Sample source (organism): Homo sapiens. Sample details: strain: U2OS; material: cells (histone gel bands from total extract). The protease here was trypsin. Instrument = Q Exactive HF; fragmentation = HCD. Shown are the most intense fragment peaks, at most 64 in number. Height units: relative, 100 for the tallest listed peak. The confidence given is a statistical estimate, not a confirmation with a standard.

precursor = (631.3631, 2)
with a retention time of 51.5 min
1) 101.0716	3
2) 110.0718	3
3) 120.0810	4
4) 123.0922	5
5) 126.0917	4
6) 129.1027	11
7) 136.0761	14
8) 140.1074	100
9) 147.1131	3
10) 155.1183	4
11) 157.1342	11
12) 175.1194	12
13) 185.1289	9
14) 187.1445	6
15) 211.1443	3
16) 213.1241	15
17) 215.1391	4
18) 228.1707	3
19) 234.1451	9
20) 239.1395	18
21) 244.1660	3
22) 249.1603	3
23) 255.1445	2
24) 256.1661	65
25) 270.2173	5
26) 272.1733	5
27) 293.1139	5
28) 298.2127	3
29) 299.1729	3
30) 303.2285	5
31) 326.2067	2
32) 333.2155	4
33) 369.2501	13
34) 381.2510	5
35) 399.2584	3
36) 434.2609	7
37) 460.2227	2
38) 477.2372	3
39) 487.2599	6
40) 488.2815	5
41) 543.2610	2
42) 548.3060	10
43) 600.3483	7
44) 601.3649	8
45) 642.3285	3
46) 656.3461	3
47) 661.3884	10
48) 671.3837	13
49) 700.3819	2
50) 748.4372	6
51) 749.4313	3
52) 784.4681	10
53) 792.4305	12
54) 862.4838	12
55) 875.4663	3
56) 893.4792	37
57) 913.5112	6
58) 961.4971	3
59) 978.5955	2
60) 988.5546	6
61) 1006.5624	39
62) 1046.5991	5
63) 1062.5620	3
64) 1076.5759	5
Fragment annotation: 147.1131 (y1+ +K), 234.1451 (y2+ +S), 333.2155 (y3+ +V), 434.2609 (y4+ +T), 548.3060 (y5+ +N), 661.3884 (y6+ +L), 792.4305 (y7+ +M), 893.4792 (y8+ +T), 1006.5624 (y9+ +L), 256.1661 (b2+ +AK[+56.0262]), 369.2501 (b3+ +L), 129.1027 (y1-H2O+), 875.4663 (y8-H2O+), 988.5546 (y9-H2O+), 239.1395 (b2-NH3+), 228.1707 (a2+), 381.2510 (int(K[+56.0262]LT-H2O)), 399.2584 (int(K[+56.0262]LT)), 460.2227 (int(TMLN))
Proposed peptide: AK[+56.0262]LTMLNTVSK (prob. 90%)
Theoretical neutral mass: 1260.7112 Da; Intensity explained: 43%; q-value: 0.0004; Species: Homo sapiens; Observed mass: 1260.712 Da; Order taken from the database: A1-K2